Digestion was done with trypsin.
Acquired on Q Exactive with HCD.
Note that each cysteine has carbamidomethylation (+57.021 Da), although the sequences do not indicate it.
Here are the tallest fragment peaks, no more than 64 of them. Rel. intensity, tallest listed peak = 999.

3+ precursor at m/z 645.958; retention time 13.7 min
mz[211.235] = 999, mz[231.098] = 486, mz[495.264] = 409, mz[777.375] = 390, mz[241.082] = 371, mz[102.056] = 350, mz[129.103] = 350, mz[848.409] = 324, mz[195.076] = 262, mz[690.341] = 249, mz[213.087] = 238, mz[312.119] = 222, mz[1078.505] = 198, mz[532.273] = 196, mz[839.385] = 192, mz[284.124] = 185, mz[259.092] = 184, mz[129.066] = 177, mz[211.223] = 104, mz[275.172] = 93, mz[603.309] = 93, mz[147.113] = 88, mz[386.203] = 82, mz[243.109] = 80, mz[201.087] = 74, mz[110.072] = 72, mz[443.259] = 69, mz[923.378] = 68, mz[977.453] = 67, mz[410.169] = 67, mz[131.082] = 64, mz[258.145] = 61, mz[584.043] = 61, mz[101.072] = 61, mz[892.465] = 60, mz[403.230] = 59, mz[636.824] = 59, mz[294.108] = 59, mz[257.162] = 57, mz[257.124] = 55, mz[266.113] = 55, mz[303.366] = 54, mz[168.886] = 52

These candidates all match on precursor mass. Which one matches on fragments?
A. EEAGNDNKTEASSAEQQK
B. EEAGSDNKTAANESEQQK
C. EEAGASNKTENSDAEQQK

Candidate A. Matches (b and y ions) = 12 for A, 6 for B and 7 for C.

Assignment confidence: 0.99
Peak identities: imm(Q) = 101.072, a1 = 102.056, int(AG) = 129.066, y1-H2O = 129.103, y1 = 147.113, int(EA) = 201.087, a2 = 231.098, b2-H2O = 241.082, int(AGN) = 243.109, int(QQ) = 257.124, y2-H2O = 257.162, y2-NH3 = 258.145, b2 = 259.092, y2 = 275.172, b3-H2O = 312.119, y3-NH3 = 386.203, y3 = 403.230, y4 = 532.273, y5 = 603.309, y6 = 690.341, y7 = 777.375, y16++ = 839.385, y8 = 848.409, y9 = 977.453, y10 = 1078.505